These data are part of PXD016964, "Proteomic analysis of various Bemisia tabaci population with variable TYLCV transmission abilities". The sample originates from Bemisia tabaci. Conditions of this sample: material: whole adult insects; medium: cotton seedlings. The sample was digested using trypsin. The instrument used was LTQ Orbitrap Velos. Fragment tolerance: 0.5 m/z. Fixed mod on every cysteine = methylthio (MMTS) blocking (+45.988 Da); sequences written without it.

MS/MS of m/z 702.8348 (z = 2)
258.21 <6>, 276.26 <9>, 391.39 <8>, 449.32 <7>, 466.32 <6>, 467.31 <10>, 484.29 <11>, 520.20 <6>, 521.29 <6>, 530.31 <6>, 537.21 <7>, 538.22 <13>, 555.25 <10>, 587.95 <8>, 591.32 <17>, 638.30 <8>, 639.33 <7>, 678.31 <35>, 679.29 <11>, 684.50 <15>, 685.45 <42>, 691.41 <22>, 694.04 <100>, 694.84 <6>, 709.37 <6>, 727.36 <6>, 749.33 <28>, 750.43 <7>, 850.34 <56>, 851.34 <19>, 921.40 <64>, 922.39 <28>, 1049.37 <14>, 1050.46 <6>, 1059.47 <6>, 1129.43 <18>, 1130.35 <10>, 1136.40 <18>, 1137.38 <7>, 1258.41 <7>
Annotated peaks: y2-H2O at 258.21; y2 at 276.26; b5-H2O at 466.32; b5-NH3 at 467.31; b5 at 484.29; b6-H2O at 537.21; b6-NH3 at 538.22; b6 at 555.25; y5 at 591.32; b7-H2O at 638.30; y6 at 678.31; y6 iso1 at 679.29; prec-H2O^2+ at 694.04; b8-H2O at 709.37; b8 at 727.36; y7 at 749.33; y7 iso1 at 750.43; y8 at 850.34; y8 iso1 at 851.34; y9 at 921.40; y9 iso1 at 922.39; y10 at 1049.37; y10 iso1 at 1050.46; b12 at 1129.43; b12 iso1 at 1130.35; y11 at 1136.40; y11 iso1 at 1137.38; b13 at 1258.41
Putative peptide: GPNSQATASSLDEK
Confidence in the match: near certain, 99%
PTMs: none
Theoretical neutral mass: 1403.6529 Da
Share of listed intensity explained: 79%
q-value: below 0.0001
Protein's organism: Bemisia tabaci
Observed mass: 1403.655 Da
Order taken from the database: G1-N3, S10-D12